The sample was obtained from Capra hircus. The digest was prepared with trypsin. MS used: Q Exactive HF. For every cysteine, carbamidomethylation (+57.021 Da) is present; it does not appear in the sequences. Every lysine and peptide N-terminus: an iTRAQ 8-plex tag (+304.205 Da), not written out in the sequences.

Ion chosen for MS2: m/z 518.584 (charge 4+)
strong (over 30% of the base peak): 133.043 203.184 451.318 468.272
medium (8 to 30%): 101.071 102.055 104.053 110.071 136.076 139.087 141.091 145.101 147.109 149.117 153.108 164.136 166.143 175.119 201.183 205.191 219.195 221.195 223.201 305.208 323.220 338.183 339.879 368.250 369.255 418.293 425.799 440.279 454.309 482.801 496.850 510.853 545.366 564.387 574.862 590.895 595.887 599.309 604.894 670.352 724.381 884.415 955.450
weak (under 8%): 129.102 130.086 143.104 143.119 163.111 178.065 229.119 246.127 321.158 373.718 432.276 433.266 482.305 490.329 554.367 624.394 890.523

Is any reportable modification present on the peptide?
None to report.

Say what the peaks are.
102.055 = immonium E, 369.255 = b(1)(2+), 425.799 = b(2)(2+), 432.276 = y(5)(2+), 451.318 = y(1), 454.309 = b(3)(2+), 482.801 = y(6)(2+), 510.853 = b(4)(2+), 545.366 = b(5)-18(2+), 554.367 = b(5)(2+), 595.887 = b(6)-18(2+), 604.894 = b(6)(2+)

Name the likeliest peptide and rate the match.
{"KLGLSTLEGLK": 0.99}

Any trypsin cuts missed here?
Yes, 1; the enzyme did not cut after K1.

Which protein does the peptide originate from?
Tumor protein D54 (A0A8C2NUL9), residues 201 to 211 (not unique: other genes encoding it, 10).

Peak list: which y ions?
y1, y5 and y6.

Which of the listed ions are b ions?
b1, b2, b3, b4, b5 and b6.